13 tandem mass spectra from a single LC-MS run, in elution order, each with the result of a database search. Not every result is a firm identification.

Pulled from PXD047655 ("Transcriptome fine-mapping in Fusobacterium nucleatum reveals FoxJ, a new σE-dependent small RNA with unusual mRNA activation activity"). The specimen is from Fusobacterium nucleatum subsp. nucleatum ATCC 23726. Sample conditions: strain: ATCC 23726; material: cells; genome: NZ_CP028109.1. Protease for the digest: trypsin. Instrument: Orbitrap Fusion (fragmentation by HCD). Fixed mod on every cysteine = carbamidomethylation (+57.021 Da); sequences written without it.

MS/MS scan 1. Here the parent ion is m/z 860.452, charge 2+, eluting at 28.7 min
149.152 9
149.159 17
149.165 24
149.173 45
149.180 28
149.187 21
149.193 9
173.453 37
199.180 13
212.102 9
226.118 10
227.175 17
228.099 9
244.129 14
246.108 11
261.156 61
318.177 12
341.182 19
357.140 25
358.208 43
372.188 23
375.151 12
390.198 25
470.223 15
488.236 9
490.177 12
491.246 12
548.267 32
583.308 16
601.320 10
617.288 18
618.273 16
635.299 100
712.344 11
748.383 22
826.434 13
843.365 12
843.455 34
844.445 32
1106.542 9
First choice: VFAGAEHSHVAQKPNK
Probability: 90%
Cleavages seen: 5 of 15
Protein match: Large ribosomal subunit protein uL13 (rplM, D5R9X0)
Taxon: Fusobacterium nucleatum
Observed mass: 1718.889 Da
Order taken from the database: V1-A3, G4-H7, S8-A11, Q12-K13, N15-K16
Peak assignments:
261.156  y2
358.208  y3
318.177  b3
712.344  b7
1106.542  b11
244.129  y2-NH3
341.182  y3-NH3

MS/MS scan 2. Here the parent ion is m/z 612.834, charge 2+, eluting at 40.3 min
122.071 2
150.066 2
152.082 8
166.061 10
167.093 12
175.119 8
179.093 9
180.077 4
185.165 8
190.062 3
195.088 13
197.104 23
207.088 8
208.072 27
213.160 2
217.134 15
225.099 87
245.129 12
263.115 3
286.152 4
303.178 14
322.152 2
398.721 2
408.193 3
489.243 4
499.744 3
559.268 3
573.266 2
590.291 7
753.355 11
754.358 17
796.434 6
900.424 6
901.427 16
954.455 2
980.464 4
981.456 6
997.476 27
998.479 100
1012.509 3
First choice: VIDTPGHTIGSK
Probability: 60%
Lower-ranked matches: anything else - 40%
Observed mass: 1223.653 Da
Peak assignments:
796.434  y8
398.721  y8²⁺
1012.509  y10
213.160  b2
185.165  a2

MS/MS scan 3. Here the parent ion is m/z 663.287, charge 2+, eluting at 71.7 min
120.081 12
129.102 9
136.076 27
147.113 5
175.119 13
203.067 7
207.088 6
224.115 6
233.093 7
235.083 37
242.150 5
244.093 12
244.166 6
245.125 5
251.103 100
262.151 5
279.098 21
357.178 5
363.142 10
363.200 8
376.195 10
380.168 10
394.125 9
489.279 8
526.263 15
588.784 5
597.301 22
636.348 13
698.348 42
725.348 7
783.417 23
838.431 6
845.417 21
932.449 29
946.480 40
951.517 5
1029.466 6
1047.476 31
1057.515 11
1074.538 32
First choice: DYDSFTAYTSR
Probability: 99%
Cleavages seen: 9 of 10
Protein match: Cobalt chelatase (CbiK) (cbiK, D5REW9)
Taxon: Fusobacterium nucleatum
Observed mass: 1324.559 Da
Order taken from the database: D1-Y2
Peak assignments:
175.119  y1
262.151  y2
363.200  y3
526.263  y4
597.301  y5
698.348  y6
845.417  y7
932.449  y8
1047.476  y9
279.098  b2
394.125  b3
245.125  y2-NH3
1029.466  y9-H2O
251.103  a2
203.067  int(DS)
120.081  immonium F
136.076  immonium Y
Apparently also in the isolation window: NHQYFFIGGSR, 2+, precursor 663.32. Ions: y4 376.195, b3 380.168, y5 489.279, y6 636.348, y7 783.417, y8 946.480, y9 1074.538

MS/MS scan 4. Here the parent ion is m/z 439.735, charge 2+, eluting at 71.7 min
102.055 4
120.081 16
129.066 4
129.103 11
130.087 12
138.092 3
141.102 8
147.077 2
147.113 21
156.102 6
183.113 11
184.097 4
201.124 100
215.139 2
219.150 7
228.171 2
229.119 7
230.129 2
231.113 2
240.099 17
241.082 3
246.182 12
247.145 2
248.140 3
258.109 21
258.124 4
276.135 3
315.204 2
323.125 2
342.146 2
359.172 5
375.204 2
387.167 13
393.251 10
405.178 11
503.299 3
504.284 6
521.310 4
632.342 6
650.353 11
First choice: DLEQFVK
Probability: 99%
Cleavages seen: 5 of 6
Protein match: Transcriptional regulator, MarR family (HMPREF0397_0330, D5RAU5)
Taxon: Fusobacterium nucleatum
Observed mass: 877.455 Da
Order taken from the database: D1-L2
Peak assignments:
147.113  y1
246.182  y2
393.251  y3
521.310  y4
650.353  y5
229.119  b2
129.103  y1-H2O
130.087  y1-NH3
228.171  y2-H2O
503.299  y4-H2O
504.284  y4-NH3
632.342  y5-H2O
201.124  a2
219.150  int(FV-CO)
240.099  int(EQ-H2O)
247.145  int(FV)
248.140  int(QF-CO)
258.109  int(EQ)
276.135  int(QF)
375.204  int(QFV)
387.167  int(EQF-H2O)
405.178  int(EQF)
102.055  immonium E
120.081  immonium F

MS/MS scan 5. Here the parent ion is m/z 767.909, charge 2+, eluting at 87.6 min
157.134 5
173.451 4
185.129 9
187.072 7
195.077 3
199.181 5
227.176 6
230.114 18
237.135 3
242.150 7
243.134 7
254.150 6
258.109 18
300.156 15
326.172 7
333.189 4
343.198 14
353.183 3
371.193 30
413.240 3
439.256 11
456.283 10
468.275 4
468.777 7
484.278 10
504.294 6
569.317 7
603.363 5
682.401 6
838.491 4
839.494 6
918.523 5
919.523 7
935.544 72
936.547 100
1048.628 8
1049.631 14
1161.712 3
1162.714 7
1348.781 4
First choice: TQIVFNNELLSEK
Probability: 60%
Lower-ranked matches: anything else - 40%
Observed mass: 1533.803 Da
Peak assignments:
230.114  b2
343.198  b3
326.172  b3-NH3
Apparently also in the isolation window: IAGELLPGVIHVSAR, 2+, precursor 766.45. Ions: b2 185.129, b3 242.150, y3 333.189, b4 371.193, b5 484.278, y5 569.317, y6 682.401, y8 838.491, y9 935.544, y10 1048.628, y11 1161.712

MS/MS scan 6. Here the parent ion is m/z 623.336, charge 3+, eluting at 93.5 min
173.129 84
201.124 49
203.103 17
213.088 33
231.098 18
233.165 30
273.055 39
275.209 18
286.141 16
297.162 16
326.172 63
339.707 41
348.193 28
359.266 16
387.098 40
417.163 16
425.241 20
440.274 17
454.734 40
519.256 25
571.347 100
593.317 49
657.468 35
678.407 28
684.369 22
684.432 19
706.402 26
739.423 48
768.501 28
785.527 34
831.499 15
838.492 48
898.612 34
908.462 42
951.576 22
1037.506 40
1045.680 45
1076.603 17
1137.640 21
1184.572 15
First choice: HRIEGISDEFIPDLVK
Probability: 90%
Cleavages seen: 7 of 15
Protein match: Pyridoxal-phosphate dependent protein (srpG2, D5RAF5)
Taxon: Fusobacterium nucleatum
Observed mass: 1866.986 Da
Order taken from the database: H1-G5, S7-D8, P12-D13, L14-K16
Peak assignments:
359.266  y3
571.347  y5
684.432  y6
831.499  y7
593.317  b5
297.162  b5²⁺
706.402  b6
908.462  b8
454.734  b8²⁺
1037.506  b9
519.256  b9²⁺
1184.572  b10
678.407  a6
326.172  int(IPD)
425.241  int(PDLV)
Apparently also in the isolation window: SIFLQGVLLKK, 2+, precursor 623.40. Ions: b2 201.124, y2 275.209, b3 348.193, y6 657.468, y7 785.527, y8 898.612, y9 1045.680

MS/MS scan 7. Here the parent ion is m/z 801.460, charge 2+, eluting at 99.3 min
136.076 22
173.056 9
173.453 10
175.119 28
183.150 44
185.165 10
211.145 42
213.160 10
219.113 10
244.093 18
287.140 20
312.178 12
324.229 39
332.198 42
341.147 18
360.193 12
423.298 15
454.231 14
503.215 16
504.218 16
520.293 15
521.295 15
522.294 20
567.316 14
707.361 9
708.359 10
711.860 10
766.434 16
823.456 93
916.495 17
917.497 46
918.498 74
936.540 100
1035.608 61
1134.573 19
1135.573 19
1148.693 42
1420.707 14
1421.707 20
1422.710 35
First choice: DGAPILVLGGNALVHR
Probability: 99%
Cleavages seen: 10 of 15
Protein match: Uncharacterized protein (HMPREF0397_0071, D5RA36)
Taxon: Fusobacterium nucleatum
Observed mass: 1600.905 Da
Order taken from the database: D1-G2, G10-V14
Peak assignments:
175.119  y1
312.178  y2
766.434  y7
823.456  y8
936.540  y9
1035.608  y10
1148.693  y11
173.056  b2
244.093  b3
341.147  b4
454.231  b5
567.316  b6
183.150  int(PI-CO)
185.165  int(LV-CO)
211.145  int(PI)
213.160  int(LV)
324.229  int(PIL)
423.298  int(PILV)

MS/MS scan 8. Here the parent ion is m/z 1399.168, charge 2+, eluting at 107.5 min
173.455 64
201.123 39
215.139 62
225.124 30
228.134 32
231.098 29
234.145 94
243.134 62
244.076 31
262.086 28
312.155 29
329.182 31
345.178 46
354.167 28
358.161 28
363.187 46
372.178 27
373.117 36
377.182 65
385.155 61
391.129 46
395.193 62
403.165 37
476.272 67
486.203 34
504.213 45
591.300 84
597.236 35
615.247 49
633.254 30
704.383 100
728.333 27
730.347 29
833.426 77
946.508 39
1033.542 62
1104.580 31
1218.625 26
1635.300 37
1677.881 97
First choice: ELCTELTNLYNNNNASLELDLESK
Probability: 99%
Cleavages seen: 14 of 23
Protein match: Oxidoreductase, short chain dehydrogenase/reductase family protein (HMPREF0397_1946, D5RFG1)
Taxon: Fusobacterium nucleatum
Observed mass: 2796.321 Da
Order taken from the database: E1-L2, L6-N13, S23-K24
Peak assignments:
234.145  y2
363.187  y3
476.272  y4
591.300  y5
704.383  y6
833.426  y7
946.508  y8
1033.542  y9
1104.580  y10
1218.625  y11
243.134  b2
403.165  b3
504.213  b4
633.254  b5
345.178  y3-H2O
225.124  b2-H2O
385.155  b3-H2O
486.203  b4-H2O
615.247  b5-H2O
728.333  b6-H2O
215.139  a2
201.123  int(SL)
228.134  int(NL)
231.098  int(TE)
244.076  int(CT-H2O)
262.086  int(CT)
329.182  int(LTN)
358.161  int(ELD)
373.117  int(CTE-H2O)
391.129  int(CTE)

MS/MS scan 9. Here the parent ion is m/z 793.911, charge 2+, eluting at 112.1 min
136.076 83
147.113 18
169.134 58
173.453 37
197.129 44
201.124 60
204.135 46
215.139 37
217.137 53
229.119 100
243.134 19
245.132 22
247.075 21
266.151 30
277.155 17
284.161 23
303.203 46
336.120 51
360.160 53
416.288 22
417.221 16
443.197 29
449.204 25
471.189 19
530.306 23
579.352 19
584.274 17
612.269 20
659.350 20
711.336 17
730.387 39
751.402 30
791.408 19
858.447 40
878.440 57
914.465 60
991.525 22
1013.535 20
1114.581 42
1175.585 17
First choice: IDMITVYGDYLVGK
Probability: 99%
Cleavages seen: 11 of 13
Protein match: Cell shape-determining protein MreC (mreC, D5RAW3)
Taxon: Fusobacterium nucleatum
Observed mass: 1585.807 Da
Order taken from the database: I1-D2, G8-D9
Peak assignments:
147.113  y1
204.135  y2
303.203  y3
416.288  y4
579.352  y5
751.402  y7
914.465  y8
1013.535  y9
1114.581  y10
229.119  b2
360.160  b3
201.124  a2
197.129  int(IT-H2O)
215.139  int(IT)
247.075  int(DM)
277.155  int(YL)
336.120  int(YGD)
449.204  int(GDYL)
136.076  immonium Y
Apparently also in the isolation window: LMETTTIDVPVSMVQAEIQNR, 3+, precursor 792.40. Ions: b2 245.132, y3 417.221, y4 530.306, y5 659.350, y6 730.387, y7 858.447, y10 1175.585

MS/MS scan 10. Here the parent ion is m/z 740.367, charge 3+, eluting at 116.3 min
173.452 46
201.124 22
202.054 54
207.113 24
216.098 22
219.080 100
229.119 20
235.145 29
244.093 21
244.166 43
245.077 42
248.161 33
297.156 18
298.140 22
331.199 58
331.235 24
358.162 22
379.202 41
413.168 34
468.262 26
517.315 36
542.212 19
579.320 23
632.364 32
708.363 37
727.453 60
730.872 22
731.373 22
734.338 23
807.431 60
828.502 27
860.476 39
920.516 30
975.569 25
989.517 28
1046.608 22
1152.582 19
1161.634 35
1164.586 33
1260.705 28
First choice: YVNELDYVAYEDLTSISPK
Probability: 90%
Cleavages seen: 7 of 18
Protein match: Putative alanine racemase (HMPREF0397_1525, D5RE90)
Taxon: Fusobacterium nucleatum
Observed mass: 2218.079 Da
Order taken from the database: Y1-D6, Y7-A9, D12-L13, T14-I16, P18-K19
Peak assignments:
244.166  y2
331.199  y3
632.364  y6
860.476  y8
989.517  y9
1152.582  y10
734.338  b6
235.145  a2
358.162  int(ELD)
Apparently also in the isolation window: QSVDEIVESIMTK, 2+, precursor 739.88. Ions: b2 216.098, y2 248.161, y3 379.202, y5 579.320, y6 708.363, y7 807.431, y8 920.516, y10 1164.586

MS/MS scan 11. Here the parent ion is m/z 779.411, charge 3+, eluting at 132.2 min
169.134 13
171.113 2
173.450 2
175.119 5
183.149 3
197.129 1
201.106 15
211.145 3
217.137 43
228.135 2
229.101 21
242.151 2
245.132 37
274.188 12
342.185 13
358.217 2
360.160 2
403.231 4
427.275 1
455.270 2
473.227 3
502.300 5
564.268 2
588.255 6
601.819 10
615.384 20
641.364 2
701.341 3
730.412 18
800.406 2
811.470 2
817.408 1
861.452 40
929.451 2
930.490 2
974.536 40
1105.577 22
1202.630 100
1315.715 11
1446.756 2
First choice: VAGNSSVYMILTGLLNNEAEIK
Probability: 60%
Lower-ranked matches: anything else - 40%
Observed mass: 2335.211 Da
Peak assignments:
817.408  y7
930.490  y8
171.113  b2
228.135  b3

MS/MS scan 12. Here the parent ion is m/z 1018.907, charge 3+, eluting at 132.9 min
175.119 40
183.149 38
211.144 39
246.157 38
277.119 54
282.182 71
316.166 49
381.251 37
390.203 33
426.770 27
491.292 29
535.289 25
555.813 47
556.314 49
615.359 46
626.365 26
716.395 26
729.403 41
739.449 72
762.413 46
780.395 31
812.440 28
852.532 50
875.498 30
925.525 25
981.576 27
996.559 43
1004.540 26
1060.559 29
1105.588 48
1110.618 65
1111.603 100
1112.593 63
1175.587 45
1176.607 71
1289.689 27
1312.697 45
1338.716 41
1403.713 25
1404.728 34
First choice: FSVLTAVGLLPIAVTGINIDALM[Oxidation]NGAQIAR
Probability: 60%
Lower-ranked matches: anything else - 40%
Observed mass: 3053.699 Da
Peak assignments:
175.119  y1
246.157  y2
615.359  y6
729.403  y7
1060.559  y10
1175.587  y11
812.440  y8-CH4SO
925.525  y9-CH4SO
996.559  y10-CH4SO
1338.716  y13-CH4SO
316.166  b3-H2O

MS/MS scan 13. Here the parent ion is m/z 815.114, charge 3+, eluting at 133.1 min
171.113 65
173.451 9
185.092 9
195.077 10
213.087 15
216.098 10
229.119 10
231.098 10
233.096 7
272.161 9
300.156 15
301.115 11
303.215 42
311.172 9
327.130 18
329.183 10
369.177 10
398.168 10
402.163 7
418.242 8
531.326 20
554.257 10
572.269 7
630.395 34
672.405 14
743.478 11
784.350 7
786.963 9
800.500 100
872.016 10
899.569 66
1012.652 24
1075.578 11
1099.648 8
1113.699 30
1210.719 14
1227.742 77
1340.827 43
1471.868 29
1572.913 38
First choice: AVETGGADGLTMINTLVGIVLDRK
Probability: 99%
Cleavages seen: 16 of 23
Protein match: Dihydroorotate dehydrogenase B (NAD(+)), catalytic subunit (pyrD, Q8RG85)
Taxon: Fusobacterium nucleatum
Observed mass: 2442.320 Da
Order taken from the database: A1-V2, T4-D8, G9-L10, R23-K24
Peak assignments:
303.215  y2
418.242  y3
531.326  y4
630.395  y5
743.478  y6
800.500  y7
899.569  y8
1012.652  y9
1113.699  y10
1227.742  y11
1340.827  y12
1471.868  y13
1572.913  y14
786.963  y14²⁺
872.016  y16²⁺
171.113  b2
300.156  b3
1210.719  y11-NH3
272.161  a3
213.087  int(ET-H2O)
216.098  int(NT)
229.119  int(VE)
231.098  int(ET)
233.096  int(TM)
301.115  int(GGAD)
311.172  int(INT-H2O)
329.183  int(INT)